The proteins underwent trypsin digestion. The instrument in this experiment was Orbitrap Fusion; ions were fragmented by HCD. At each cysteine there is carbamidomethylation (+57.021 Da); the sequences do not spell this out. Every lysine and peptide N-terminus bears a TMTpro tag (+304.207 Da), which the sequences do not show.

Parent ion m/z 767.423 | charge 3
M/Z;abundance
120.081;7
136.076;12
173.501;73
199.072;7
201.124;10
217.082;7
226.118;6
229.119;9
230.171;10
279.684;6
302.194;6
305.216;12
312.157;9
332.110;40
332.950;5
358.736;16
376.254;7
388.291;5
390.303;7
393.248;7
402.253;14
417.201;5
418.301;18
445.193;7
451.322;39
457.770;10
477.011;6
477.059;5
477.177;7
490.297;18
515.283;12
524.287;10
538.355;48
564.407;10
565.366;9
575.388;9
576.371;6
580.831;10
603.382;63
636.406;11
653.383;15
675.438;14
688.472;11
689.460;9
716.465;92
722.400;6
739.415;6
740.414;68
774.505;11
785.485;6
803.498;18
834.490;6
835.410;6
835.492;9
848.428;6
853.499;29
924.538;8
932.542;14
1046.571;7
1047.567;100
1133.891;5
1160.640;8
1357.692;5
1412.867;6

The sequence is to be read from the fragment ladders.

At charge 3+, a precursor m/z of 767.423 gives a neutral mass of 2299.247 Da.

y series, C-terminal residue first, counted from water plus a proton (19.018):
y1 451.322: +432.304 = K(+304.21)
y2 538.355: +87.033 = S
y3 653.383: +115.028 = D
y4 740.414: +87.031 = S
y5 853.499: +113.085 = L/I
y6 924.538: +71.039 = A
The last y ion falls 1375.72 short of MH+, which corresponds to residues not identified by this step

b ladder from the N-terminus, baseline proton = 1.007:
b1 376.254: +375.247 = A with the terminal +304.21
b2 490.297: +114.043 = N
b3 603.382: +113.085 = L/I
b4 716.465: +113.083 = L/I
b5 803.498: +87.033 = S
b6 932.542: +129.044 = E
b7 1047.567: +115.025 = D

b 1047.567 plus y 924.538 differs from the neutral mass plus two protons by 329.16 = residues not identified by this step

From these steps alone: ANLLSED(329.16 Da)ALSDSK. L stands for leucine or isoleucine, which have the same mass.

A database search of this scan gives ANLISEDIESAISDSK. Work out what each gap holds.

IES accounts for the 329.16 gap (calc. 329.159).
Total: 2299.240 Da calculated, 2299.247 Da from the precursor.

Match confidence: 99%
Interpreted peaks: internal SE-H2O (199.072) | internal IS (201.124) | internal SE (217.082) | internal DI (229.119) | cleaved tag (305.216) | internal SED (332.110) | b1+ (376.254) | internal ISED (445.193) | y1+ (451.322) | b2+ (490.297) | y2+ (538.355) | a3+ (575.388) | b3+ (603.382) | y3+ (653.383) | a4+ (688.472) | b4+ (716.465) | y4-H2O+ (722.400) | y4+ (740.414) | b5-H2O+ (785.485) | b5+ (803.498) | y5-H2O+ (835.492) | y5+ (853.499) | y6+ (924.538) | b6+ (932.542) | b7+ (1047.567)